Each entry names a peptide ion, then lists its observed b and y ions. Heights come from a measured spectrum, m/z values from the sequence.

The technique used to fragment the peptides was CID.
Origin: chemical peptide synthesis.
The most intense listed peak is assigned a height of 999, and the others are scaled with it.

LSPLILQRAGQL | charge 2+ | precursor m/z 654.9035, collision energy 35
260.160 10 y2
317.182 20 y3
388.219 30 y4
411.260 40 b4
496.816 30 b9^2+
506.319 20 y9^2+
524.344 130 b5
525.327 50 b10^2+
544.320 100 y5
554.846 999 y10^2+
589.356 589 b11^2+
598.362 50 y11^2+
637.428 120 b6
672.379 120 y6
765.487 70 b7
785.463 200 y7
898.547 80 y8
921.588 140 b8
992.625 120 b9
1049.647 60 b10
1108.684 30 y10
1177.705 10 b11

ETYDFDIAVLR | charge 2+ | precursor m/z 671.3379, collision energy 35
231.098 30 b2
288.203 509 y2
387.271 390 y3
394.161 20 b3
417.248 10 y7^2+
458.309 959 y4
474.761 30 y8^2+
509.188 60 b4
556.293 220 y9^2+
571.393 320 y5
606.817 40 y10^2+
656.256 559 b5
686.420 999 y6
771.283 70 b6
833.488 430 y7
884.367 110 b7
948.515 300 y8
955.404 80 b8
1054.473 250 b9
1111.578 240 y9
1167.557 50 b10

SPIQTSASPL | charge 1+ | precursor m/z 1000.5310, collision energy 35
426.235 91 b4
527.282 169 b5
575.304 65 y6
614.314 130 b6
685.352 324 b7
703.362 91 y7
772.384 999 b8
816.446 26 y8
869.436 52 b9

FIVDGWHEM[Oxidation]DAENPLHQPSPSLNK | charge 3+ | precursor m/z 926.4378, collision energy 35
261.160 25 b2
374.240 50 y3
428.211 25 b7^2+
435.738 25 y8^2+
461.272 25 y4
475.255 75 b4
504.267 100 y9^2+
532.277 25 b5
558.325 200 y5
609.336 150 y11^2+
623.763 25 b10^2+
645.357 75 y6
666.357 375 y12^2+
718.356 75 b6
730.878 75 y13^2+
742.409 999 y7
766.397 624 y14^2+
780.825 150 b13^2+
823.910 100 y15^2+
829.351 100 b14^2+
855.415 175 b7
870.468 225 y8
885.893 50 b15^2+
897.428 250 y16^2+
954.423 375 b16^2+
961.949 150 y17^2+
984.457 125 b8
1007.527 400 y9
1018.452 874 b17^2+
1030.479 649 y18^2+
1066.978 25 b18^2+
1110.494 200 b19^2+
1120.611 275 y10
1123.518 150 y19^2+
1131.493 50 b9
1152.029 549 y20^2+
1202.537 175 b21^2+
1209.543 425 y21^2+
1217.664 200 y11
1246.520 325 b10
1259.077 824 y22^2+
1316.100 250 b23^2+
1317.557 200 b11
1331.707 75 y12
1446.599 175 b12
1531.786 50 y14
1560.642 175 b13
1770.779 75 b15

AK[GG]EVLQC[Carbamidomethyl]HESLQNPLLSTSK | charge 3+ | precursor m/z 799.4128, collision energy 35
234.145 20 y2
268.158 10 y5^2+
271.650 140 b4^2+
314.182 190 b2
324.700 20 y6^2+
335.193 60 y3
373.226 40 y7^2+
392.222 10 b6^2+
422.225 270 y4
430.248 20 y8^2+
443.225 260 b3
472.237 20 b7^2+
494.277 40 y9^2+
535.309 160 y5
540.766 60 b8^2+
542.293 200 b4
594.335 30 y11^2+
605.288 270 b9^2+
648.393 180 y6
655.377 320 b5
658.856 60 y12^2+
705.346 340 b11^2+
727.386 220 y13^2+
745.445 689 y7
769.375 619 b12^2+
783.436 240 b6
807.401 80 y14^2+
826.396 350 b13^2+
859.488 470 y8
871.431 270 y15^2+
874.923 90 b14^2+
927.973 839 y16^2+
931.465 160 b15^2+
943.467 100 b7
977.507 999 y17^2+
987.547 400 y9
1042.028 569 y18^2+
1080.526 60 b8
1082.047 60 b18^2+
1100.631 150 y10
1125.563 30 b19^2+
1187.663 220 y11
1209.568 30 b9
1296.600 10 b10
1316.706 70 y12
1409.684 20 b11
1453.765 20 y13

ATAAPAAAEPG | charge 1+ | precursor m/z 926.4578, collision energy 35
483.256 20 b6
515.246 30 y6
554.293 40 b7
612.299 120 y7
625.330 80 b8
683.336 90 y8
754.373 999 y9
851.426 40 b10

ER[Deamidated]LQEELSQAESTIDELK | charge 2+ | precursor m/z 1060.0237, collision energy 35
389.239 30 y3
400.219 30 b3
504.266 190 y4
528.278 30 b4
617.350 110 y5
657.320 60 b5
718.398 310 y6
751.852 40 b13^2+
786.363 40 b6
796.388 40 y14^2+
805.430 739 y7
860.418 20 y15^2+
865.908 20 b15^2+
899.447 170 b7
916.960 220 y16^2+
930.429 50 b16^2+
934.473 460 y8
986.479 120 b8
995.502 50 y17^2+
1005.510 829 y9
1114.537 220 b9
1133.568 410 y10
1185.575 190 b10
1220.600 999 y11
1314.617 240 b11
1333.685 460 y12
1401.649 60 b12
1462.727 300 y13
1502.697 30 b13
1591.770 160 y14
1615.781 20 b14
1719.828 100 y15
1730.808 40 b15
1832.912 100 y16
1859.850 70 b16
1972.935 50 b17

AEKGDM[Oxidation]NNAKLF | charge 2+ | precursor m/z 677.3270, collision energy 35
279.170 70 y2
329.182 10 b3
386.203 20 b4
407.265 70 y3
427.215 10 y7^2+
474.198 20 b9^2+
478.302 20 y4
501.230 120 b5
538.245 180 b10^2+
577.287 240 y10^2+
592.345 10 y5
594.788 999 b11^2+
641.808 20 y11^2+
648.266 30 b6
762.309 20 b7
853.424 80 y7
876.352 50 b8
947.389 190 b9
968.451 10 y8
1025.472 110 y9
1075.484 170 b10
1153.567 10 y10

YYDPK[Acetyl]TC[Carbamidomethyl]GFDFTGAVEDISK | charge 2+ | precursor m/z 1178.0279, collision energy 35
347.229 10 y3
462.256 30 y4
591.298 60 y5
690.367 60 y6
709.319 40 b5
718.795 30 b11^2+
761.404 30 y7
810.367 40 b6
818.425 100 y8
908.925 10 y16^2+
919.473 100 y9
957.451 999 y17^2+
970.398 100 b7
1014.965 170 y18^2+
1027.419 40 b8
1066.542 120 y10
1096.496 10 y19^2+
1181.568 30 y11
1289.514 50 b10
1328.637 50 y12
1385.658 190 y13
1436.583 60 b11
1537.630 50 b12
1545.689 160 y14
1594.652 20 b13
1646.737 160 y15
1665.689 50 b14
1764.757 60 b15
1893.800 20 b16
1913.895 20 y17

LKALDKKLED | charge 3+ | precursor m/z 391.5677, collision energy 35
134.045 60 y1
157.115 20 b3^2+
213.657 10 b4^2+
242.186 60 b2
263.087 20 y2
271.171 20 b5^2+
313.223 60 b3
316.684 370 y5^2+
335.218 30 b6^2+
374.198 170 y6^2+
376.171 50 y3
399.266 10 b7^2+
430.740 70 y7^2+
455.808 70 b8^2+
466.258 999 y8^2+
504.266 60 y4
520.329 230 b9^2+
530.306 659 y9^2+
541.334 180 b5
632.361 20 y5
669.429 20 b6
747.388 20 y6

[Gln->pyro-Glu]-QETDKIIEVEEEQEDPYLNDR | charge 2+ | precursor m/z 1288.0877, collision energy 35
404.189 10 y3
517.273 20 y4
585.251 20 b5
680.336 90 y5
698.336 90 b6
777.389 999 y6
811.420 60 b7
892.416 80 y7
940.462 30 b8
1021.458 60 y8
1039.531 40 b9
1060.013 110 y17^2+
1149.517 80 y9
1168.050 10 y19^2+
1168.573 40 b10
1297.616 10 b11
1407.602 110 y11
1426.658 40 b12
1536.645 190 y12
1554.717 30 b13
1635.713 150 y13
1683.760 50 b14
1764.756 160 y14
1798.786 539 b15
1877.840 150 y15
1990.924 40 y16

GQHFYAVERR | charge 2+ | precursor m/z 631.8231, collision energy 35
323.146 146 b3
331.220 546 y2
352.661 67 b6^2+
460.263 67 y3
466.717 107 b8^2+
470.215 173 b4
470.754 67 y7^2+
539.283 453 y8^2+
544.767 80 b9^2+
559.331 80 y4
603.312 146 y9^2+
704.315 146 b6
793.432 160 y6
803.383 226 b7
932.426 999 b8
940.500 146 y7
1077.559 13 y8
1088.527 519 b9

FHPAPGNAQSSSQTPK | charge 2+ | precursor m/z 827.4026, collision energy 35
285.135 140 b2
382.187 10 b3
453.224 70 b4
560.304 10 y5
601.294 450 y12^2+
636.813 20 y13^2+
685.339 999 y14^2+
734.368 10 y7
754.350 40 b15^2+
792.379 10 b8
862.427 20 y8
933.464 20 y9
1201.581 290 y12
1272.618 30 y13
1369.671 470 y14
1410.640 20 b14